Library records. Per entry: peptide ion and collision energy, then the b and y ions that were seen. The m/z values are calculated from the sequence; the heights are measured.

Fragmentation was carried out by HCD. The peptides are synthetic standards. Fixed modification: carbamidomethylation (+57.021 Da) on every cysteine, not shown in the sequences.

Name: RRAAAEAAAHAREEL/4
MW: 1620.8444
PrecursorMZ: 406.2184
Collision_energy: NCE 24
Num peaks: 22
132.102 60 y1
157.108 20 b2++
328.185 90 b6++
335.849 230 b10+++
359.528 40 b11+++
363.704 150 b7++
377.696 430 y6++
399.222 529 b8++
411.562 40 b12+++
413.214 60 y7++
434.741 999 b9++
448.733 20 y8++
454.576 30 b13+++
484.251 70 y9++
497.591 370 b14+++
503.270 20 b10++
546.288 70 y4
548.773 30 y10++
584.291 10 y11++
617.325 410 y5
754.384 80 y6
825.421 10 y7

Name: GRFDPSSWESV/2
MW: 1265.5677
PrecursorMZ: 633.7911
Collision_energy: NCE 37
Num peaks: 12
118.086 190 y1
205.118 380 y2
214.130 60 b2
330.659 10 b6++
361.198 20 b3
476.225 999 b4
573.278 30 b5
660.310 140 b6
747.342 370 b7
933.421 250 b8
1062.464 130 b9
1149.496 10 b10

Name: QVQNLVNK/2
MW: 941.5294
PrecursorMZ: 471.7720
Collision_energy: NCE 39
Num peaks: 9
147.113 599 y1
228.134 400 b2
261.156 999 y2
356.193 271 b3
360.224 371 y3
473.308 143 y4
587.351 100 y5
682.388 14 b6
715.410 29 y6

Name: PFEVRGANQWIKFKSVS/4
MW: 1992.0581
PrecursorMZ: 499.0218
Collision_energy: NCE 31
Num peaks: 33
106.050 260 y1
205.118 140 y2
245.128 240 b2
292.150 20 y3
315.174 20 b5++
348.208 90 y6++
374.171 100 b3
379.203 30 b7++
404.750 50 y7++
420.245 80 y4
436.225 120 b8++
476.258 20 b12+++
497.790 40 y8++
500.254 629 b9++
525.281 30 b13+++
540.639 200 y14+++
567.314 220 y5
567.979 170 b14+++
583.653 430 y15+++
593.294 150 b10++
596.990 200 b15+++
629.341 20 b5
630.012 70 b16+++
632.676 999 y16+++
649.836 40 b11++
682.870 30 y12++
695.409 450 y6
757.399 30 b7
808.493 130 y7
871.442 70 b8
994.572 30 y8
999.501 160 b9
1185.580 30 b10

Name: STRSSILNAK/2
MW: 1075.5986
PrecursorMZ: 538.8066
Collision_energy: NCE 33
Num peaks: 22
147.113 609 y1
189.087 50 b2
218.150 619 y2
316.672 20 b6++
332.193 300 y3
345.188 80 b3
373.214 40 b7++
430.235 70 b8++
432.220 30 b4
444.767 20 y8++
445.277 130 y4
465.754 80 b9++
495.291 40 y9++
519.252 170 b5
558.361 20 y5
632.336 879 b6
645.393 30 y6
732.425 100 y7
745.420 999 b7
859.463 939 b8
888.526 10 y8
930.500 340 b9

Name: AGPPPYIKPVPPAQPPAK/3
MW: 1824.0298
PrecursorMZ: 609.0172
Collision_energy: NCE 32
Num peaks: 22
129.066 50 b2
147.113 40 y1
226.119 140 b3
315.203 40 y3
323.171 60 b4
354.706 140 y7++
403.232 999 y8++
412.255 559 y4
540.314 70 y5
565.340 20 y11++
611.351 40 y6
643.369 30 b13++
703.414 10 y13++
708.404 450 y7
751.940 210 y14++
800.466 619 y15++
805.457 789 y8
848.993 60 y16++
904.525 40 y9
1001.578 220 y10
1020.588 80 b10
1129.673 30 y11

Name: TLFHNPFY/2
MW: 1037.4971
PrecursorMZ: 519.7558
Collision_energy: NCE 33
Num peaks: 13
182.081 460 y1
215.139 190 b2
307.158 180 b5++
329.150 120 y2
355.685 60 b6++
426.202 100 y3
499.266 140 b4
540.245 110 y4
613.309 999 b5
677.304 30 y5
710.362 190 b6
824.373 60 y6
857.430 100 b7

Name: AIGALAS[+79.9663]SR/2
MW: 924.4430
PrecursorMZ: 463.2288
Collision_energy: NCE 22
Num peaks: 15
175.119 10 y1
185.128 380 b2
242.150 150 b3
262.151 40 y2
307.139 40 y5++
313.187 190 b4
371.168 80 y7++
426.271 50 b5
427.710 80 y8++
429.149 50 y3
497.308 20 b6
500.186 120 y4
613.271 200 y5
684.308 70 y6
741.329 999 y7

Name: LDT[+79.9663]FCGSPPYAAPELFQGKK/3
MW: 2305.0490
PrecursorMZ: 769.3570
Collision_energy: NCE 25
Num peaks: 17
147.113 50 y1
229.118 150 b2
410.132 130 b3
473.771 649 y8++
509.290 110 y9++
557.201 70 b4
723.393 999 y13++
766.909 150 y14++
795.420 490 y15++
849.483 80 y7
861.285 90 b7
875.435 749 y16++
946.536 809 y8
948.969 260 y17++
1017.573 160 y9
1088.610 150 y10
1096.990 80 y19++

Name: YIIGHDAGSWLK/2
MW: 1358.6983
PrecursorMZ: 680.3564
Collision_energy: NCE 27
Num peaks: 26
147.113 240 y1
260.197 490 y2
277.155 490 b2
390.239 70 b3
446.276 50 y3
447.260 180 b4
457.230 390 y8++
485.741 509 y9++
533.308 180 y4
542.283 999 y10++
550.762 20 b10++
584.319 200 b5
590.330 150 y5
598.825 160 y11++
607.304 10 b11++
661.367 250 y6
699.346 150 b6
770.383 150 b7
776.394 430 y7
827.405 20 b8
913.453 210 y8
914.437 410 b9
970.474 500 y9
1083.558 440 y10
1100.516 110 b10
1213.600 100 b11

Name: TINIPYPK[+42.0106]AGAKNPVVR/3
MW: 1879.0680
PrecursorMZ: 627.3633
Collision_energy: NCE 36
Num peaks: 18
175.119 50 y1
215.139 210 b2
329.182 280 b3
470.309 50 y4
541.327 110 y10++
584.352 50 y5
589.854 999 y11++
671.385 110 y12++
712.446 40 y6
719.912 160 y13++
776.454 20 y14++
783.484 30 y7
840.505 170 y8
911.542 290 y9
1081.648 60 y10
1178.700 260 y11
1341.764 20 y12
1438.817 50 y13

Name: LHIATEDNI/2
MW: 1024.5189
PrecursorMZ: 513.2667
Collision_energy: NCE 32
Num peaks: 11
132.102 340 y1
246.145 70 y2
251.150 999 b2
364.234 859 b3
390.698 20 b7++
435.271 400 b4
447.719 20 b8++
536.319 240 b5
665.362 270 b6
780.389 440 b7
894.432 310 b8